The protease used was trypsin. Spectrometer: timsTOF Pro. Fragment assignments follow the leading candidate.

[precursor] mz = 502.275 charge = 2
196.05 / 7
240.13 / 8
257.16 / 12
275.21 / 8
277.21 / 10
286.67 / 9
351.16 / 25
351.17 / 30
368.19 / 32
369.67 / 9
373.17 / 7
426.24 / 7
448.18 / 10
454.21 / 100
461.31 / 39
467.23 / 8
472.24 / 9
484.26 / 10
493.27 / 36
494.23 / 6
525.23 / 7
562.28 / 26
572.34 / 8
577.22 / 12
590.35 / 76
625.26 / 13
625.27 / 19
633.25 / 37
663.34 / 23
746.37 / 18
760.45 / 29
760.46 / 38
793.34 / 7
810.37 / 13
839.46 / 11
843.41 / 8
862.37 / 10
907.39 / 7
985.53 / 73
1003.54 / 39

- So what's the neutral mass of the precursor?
  1002.535 Da [(m/z − 1.00728) × 2].

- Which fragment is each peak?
  275.21,y2 +KK
461.31,y4 +SV
590.35,y5 +E
760.46,y7 +GI
572.34,y5-H2O
286.67,y5-H2O²⁺
525.23,b5-H2O
493.27,prec-H2O²⁺
1003.54,prec

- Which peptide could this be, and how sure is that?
  ENGIESVKK
Confidence: 0.99
Competing matches: none

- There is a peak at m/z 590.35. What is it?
  The ion at m/z 590.35 is y5, corresponding to the last 5 residues (ESVKK), charge 1+.

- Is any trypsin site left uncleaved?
  Missed cleavages: 1; C-terminal to K8.